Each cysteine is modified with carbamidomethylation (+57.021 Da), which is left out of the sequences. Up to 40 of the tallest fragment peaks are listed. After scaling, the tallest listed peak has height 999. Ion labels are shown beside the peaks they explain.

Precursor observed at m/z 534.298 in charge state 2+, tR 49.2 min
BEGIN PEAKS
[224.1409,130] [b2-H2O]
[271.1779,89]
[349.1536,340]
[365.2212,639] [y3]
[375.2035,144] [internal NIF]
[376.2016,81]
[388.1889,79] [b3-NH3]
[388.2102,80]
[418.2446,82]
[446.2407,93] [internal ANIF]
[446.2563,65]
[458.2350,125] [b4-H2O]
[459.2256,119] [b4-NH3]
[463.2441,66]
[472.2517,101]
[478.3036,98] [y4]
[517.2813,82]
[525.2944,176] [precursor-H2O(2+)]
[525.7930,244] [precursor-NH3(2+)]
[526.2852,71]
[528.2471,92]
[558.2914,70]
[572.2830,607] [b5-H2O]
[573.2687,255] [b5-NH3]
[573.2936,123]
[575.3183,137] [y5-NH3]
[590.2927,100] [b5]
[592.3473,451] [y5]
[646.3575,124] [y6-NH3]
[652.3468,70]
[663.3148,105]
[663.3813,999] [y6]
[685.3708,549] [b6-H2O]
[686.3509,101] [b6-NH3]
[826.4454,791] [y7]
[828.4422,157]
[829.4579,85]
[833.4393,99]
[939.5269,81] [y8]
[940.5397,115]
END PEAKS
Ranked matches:
1) QLYANIFAK | very strong, 99%
Modifications: none
Molecular formula: C51H78N12O13
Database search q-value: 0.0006
Residues the ladder does not order: F7-K9

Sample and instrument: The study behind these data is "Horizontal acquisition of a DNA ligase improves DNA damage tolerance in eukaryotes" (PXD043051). The material is from Adineta vaga. The sample: material: whole animal soluble protein extract. Protease for the digest: trypsin. Spectra were acquired on timsTOF Pro.